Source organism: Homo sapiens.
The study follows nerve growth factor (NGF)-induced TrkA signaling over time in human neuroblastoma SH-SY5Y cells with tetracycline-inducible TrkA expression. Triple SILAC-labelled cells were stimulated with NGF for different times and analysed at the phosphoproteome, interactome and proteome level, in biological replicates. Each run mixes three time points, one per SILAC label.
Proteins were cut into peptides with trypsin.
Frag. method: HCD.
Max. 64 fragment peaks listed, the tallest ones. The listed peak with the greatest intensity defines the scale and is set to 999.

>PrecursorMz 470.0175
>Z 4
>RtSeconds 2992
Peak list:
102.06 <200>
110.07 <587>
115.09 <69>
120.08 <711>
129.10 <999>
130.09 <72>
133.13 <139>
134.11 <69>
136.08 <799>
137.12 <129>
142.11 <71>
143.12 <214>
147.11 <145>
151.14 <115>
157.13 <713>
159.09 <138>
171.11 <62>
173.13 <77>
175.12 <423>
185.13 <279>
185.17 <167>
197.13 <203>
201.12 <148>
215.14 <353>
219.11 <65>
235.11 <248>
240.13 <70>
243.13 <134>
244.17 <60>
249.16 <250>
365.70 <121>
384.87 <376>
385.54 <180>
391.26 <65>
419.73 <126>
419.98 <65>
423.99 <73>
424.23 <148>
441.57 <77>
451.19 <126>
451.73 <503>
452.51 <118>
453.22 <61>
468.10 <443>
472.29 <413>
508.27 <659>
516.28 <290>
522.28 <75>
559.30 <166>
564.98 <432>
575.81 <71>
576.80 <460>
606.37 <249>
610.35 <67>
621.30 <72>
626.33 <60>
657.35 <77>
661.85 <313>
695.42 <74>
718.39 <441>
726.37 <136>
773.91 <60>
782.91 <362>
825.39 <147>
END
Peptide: ALKEIAVHIGDRDNAVR [firm]
Monoisotopic mass: 1876.0279 Da
Precursor mass error: +6.9 ppm
Source protein: Cytoskeleton-associated protein 5 (CKAP5, Q14008)
Location: 1367-1383
Organism: Homo sapiens
Labelled peaks:
* 102.06 = E immonium
* 110.07 = H immonium
* 143.12 = AV-CO internal
* 157.13 = a2
* 171.11 = AV internal
* 175.12 = y1
* 185.13 = b2
* 215.14 = EI-CO internal
* 243.13 = EI internal
* 365.70 = y6++
* 384.87 = y10+++
* 423.99 = y15++++
* 424.23 = y15++++ iso1
* 441.57 = y12+++
* 451.73 = y8++
* 508.27 = y9++
* 522.28 = y14+++
* 564.98 = y15+++
* 576.80 = y10++
* 626.33 = y11++
* 661.85 = y12++
* 718.39 = y13++
* 773.91 = y14-H2O++
* 782.91 = y14++